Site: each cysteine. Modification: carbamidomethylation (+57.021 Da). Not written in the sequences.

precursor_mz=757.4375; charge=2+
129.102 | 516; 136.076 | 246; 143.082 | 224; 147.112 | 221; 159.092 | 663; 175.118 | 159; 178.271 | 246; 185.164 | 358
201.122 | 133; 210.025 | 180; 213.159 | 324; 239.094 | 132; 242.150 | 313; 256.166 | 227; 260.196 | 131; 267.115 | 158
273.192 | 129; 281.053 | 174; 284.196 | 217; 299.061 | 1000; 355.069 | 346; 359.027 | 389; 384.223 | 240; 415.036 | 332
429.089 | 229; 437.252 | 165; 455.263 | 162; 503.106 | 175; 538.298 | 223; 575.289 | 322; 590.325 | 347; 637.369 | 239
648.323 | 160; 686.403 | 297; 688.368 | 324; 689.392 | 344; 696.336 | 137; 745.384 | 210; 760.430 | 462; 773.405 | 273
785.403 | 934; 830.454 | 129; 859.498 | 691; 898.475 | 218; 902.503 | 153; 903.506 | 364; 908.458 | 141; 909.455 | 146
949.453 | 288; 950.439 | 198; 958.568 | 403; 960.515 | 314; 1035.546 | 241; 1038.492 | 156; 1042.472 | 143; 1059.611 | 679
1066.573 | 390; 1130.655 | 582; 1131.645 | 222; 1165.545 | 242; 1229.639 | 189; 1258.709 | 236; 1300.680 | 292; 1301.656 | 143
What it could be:
1. [+43.0058]-VLQATVVAVGSGGKGK (prob. 0.75)
Annotated peaks: y1-18 129.10 | b1 143.08 | y1 147.11 | b2 256.17 | b3 384.22 | b4-18 437.25 | b4 455.26 | b5-18 538.30 | y7 590.33 | b6-18 637.37 | y15^2 686.40 | y8 689.39 | y9 760.43 | y10 859.50 | y11 958.57 | y12 1059.61 | y13 1130.66 | y14 1258.71

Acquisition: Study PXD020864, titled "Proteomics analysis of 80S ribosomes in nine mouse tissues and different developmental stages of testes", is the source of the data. Sample organism: Mus musculus. The sample: material: kidney; time: adult; extract: 80S ribosome (monosome) proteins. Protein cleavage by trypsin. Setup: Orbitrap Fusion Lumos, HCD.